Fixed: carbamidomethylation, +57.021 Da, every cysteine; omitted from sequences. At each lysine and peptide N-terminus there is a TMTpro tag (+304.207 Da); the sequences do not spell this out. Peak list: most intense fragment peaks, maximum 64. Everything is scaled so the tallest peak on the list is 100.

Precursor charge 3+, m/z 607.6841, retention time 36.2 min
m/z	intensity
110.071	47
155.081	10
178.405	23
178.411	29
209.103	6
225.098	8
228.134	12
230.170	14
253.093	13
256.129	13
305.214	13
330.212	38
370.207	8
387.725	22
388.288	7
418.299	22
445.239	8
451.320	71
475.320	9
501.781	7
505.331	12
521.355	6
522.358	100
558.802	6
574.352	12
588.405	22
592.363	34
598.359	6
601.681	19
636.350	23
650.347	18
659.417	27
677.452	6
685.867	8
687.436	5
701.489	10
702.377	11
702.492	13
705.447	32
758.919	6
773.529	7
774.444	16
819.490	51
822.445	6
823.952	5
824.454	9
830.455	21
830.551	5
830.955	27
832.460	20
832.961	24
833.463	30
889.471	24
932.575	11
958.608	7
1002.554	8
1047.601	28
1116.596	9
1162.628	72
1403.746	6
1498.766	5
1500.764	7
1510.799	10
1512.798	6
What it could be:
* LSSLNLDDHAK | very high, 99%
PTMs: only the fixed ones | Chemical formula: C67[13C]14H135N17[15N]4O25 | Theoretical neutral mass: 1820.0289 Da | Precursor mass error: +0.9 ppm | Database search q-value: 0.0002 | Protein's organism: Homo sapiens | Observed mass: 1820.030 Da
Matched peaks: Imm-H = 110.071, internal HA = 209.103, internal DH-CO = 225.098, internal LN = 228.134, internal DH = 253.093, cleaved tag = 305.214, y3(2+) = 330.212, y4(2+) = 387.725, b1 = 418.299, y5(2+) = 445.239, y1 = 451.320, y6(2+) = 501.781, b2 = 505.331, y2 = 522.358, y7(2+) = 558.802, b3-H2O = 574.352, b3 = 592.363, p-H2O(3+) = 601.681, b9(2+) = 650.347, y3 = 659.417, a4 = 677.452, b10(2+) = 685.867, b4-H2O = 687.436, y10(2+) = 702.377, b4 = 705.447, y4 = 774.444, b5 = 819.490, y5 = 889.471, b6 = 932.575, y6 = 1002.554, b7 = 1047.601, y7 = 1116.596, b8 = 1162.628, y10 = 1403.746

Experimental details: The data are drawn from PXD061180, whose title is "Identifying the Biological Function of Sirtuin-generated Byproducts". The sample was sourced from Homo sapiens. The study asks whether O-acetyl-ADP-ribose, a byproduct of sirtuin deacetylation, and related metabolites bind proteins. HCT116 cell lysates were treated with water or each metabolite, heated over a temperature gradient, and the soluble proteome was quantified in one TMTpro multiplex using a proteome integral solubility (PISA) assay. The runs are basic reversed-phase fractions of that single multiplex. Conditions of this sample: strain: HCT116; material: cell lysate; extract: soluble fraction after 48-58 °C heat gradient; multiplexed treatments: water control, O-acetyl-ADP-ribose, ADP-ribose, nicotinamide, NAD, AMP (1 mM each). The proteins were cleaved with trypsin. These are HCD spectra acquired on Orbitrap Fusion Lumos.